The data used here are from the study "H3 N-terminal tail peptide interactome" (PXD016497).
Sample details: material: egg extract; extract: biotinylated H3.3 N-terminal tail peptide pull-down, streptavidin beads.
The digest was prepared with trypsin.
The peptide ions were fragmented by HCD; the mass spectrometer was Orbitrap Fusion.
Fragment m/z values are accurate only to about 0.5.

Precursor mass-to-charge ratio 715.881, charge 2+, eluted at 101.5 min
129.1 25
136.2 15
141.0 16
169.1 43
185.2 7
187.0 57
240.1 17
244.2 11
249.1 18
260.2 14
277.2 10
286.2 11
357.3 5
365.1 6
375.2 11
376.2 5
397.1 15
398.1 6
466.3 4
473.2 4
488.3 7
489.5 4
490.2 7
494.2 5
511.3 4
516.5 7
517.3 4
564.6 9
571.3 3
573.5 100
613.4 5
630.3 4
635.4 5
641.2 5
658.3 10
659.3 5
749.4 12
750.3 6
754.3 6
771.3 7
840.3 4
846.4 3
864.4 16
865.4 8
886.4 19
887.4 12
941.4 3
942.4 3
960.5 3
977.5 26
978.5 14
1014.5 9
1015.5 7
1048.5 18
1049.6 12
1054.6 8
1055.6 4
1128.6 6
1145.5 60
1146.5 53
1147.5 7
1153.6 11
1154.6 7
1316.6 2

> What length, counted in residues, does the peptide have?
The peptide has 13 residues.

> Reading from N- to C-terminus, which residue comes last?
It is leucine or isoleucine (L/I).

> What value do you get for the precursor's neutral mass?
Result 1429.747 Da; calc: (m/z − 1.00728) × 2.

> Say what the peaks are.
* 260.2 = y2
* 375.2 = y3
* 488.3 = y4
* 635.4 = y5
* 749.4 = y6
* 864.4 = y7
* 977.5 = y8
* 1048.5 = y9
* 1145.5 = y10
* 573.5 = y10^2+
* 187.0 = b2
* 286.2 = b3
* 357.3 = y3-H2O
* 846.4 = y7-H2O
* 960.5 = y8-NH3
* 1128.6 = y10-NH3
* 169.1 = b2-H2O
* 365.1 = b4-H2O
* 1153.6 = b11-H2O
* 750.3 = y6 isotope
* 865.4 = y7 isotope
* 978.5 = y8 isotope
* 1049.6 = y9 isotope
* 1146.5 = y10 isotope

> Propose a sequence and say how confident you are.
EGVPALDNFLDKL - 99%

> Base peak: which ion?
You are looking at y10^2+ at m/z 573.5, which corresponds to the last 10 residues (PALDNFLDKL), charge 2+.